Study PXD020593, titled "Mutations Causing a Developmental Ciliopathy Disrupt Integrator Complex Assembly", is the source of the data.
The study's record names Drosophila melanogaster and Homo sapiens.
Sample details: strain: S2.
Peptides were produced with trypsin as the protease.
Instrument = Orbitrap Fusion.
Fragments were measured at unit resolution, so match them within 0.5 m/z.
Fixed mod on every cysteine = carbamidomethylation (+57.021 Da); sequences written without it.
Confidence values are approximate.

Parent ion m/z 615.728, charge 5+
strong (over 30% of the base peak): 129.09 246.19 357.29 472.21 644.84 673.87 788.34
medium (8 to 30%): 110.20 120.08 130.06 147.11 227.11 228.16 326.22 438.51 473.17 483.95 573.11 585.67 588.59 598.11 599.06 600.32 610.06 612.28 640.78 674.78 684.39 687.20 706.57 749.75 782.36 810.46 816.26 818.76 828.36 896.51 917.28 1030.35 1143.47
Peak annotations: y1-H2O (129.09); y4 or b4 (472.21); b21+++ or a7 (788.34); b18+++ (673.87); y6++ (357.29); y17+++ (644.84); y2 (246.19); b2-NH3 (227.11); y1 (147.11); b16+++ (598.11); prec-H2O^5 (612.28); b6 (687.20); b7 (816.26); b16++ (896.51); y5 (600.32); b11++ (640.78); b8 (917.28); b9 (1030.35); y7-H2O (810.46); b10 (1143.47); b12++ (684.39); Imm-H (110.20); b5 (573.11); b15-H2O++ (818.76); b3-NH3 (326.22); y7 (828.36); y10++ (585.67); b20+++ (749.75)
Suggested sequence: SRVETNETLLHSLSSHINVEDIKPEVK
Assignment confidence: firm, 99%
Molecular formula: C132H220N38O46 | Calculated mass: 3073.6044 Da | Cleavages seen: 16 of 26 | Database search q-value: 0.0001 | Source protein: KAT8 regulatory NSL complex subunit 2 (dgt1, A0A0B4LHU7) | Protein positions: 125-151 | Organism: Drosophila melanogaster | Measured neutral mass: 3073.604 Da | Order taken from the database: S1-T5, L13-H16, V19-E20, K23-E25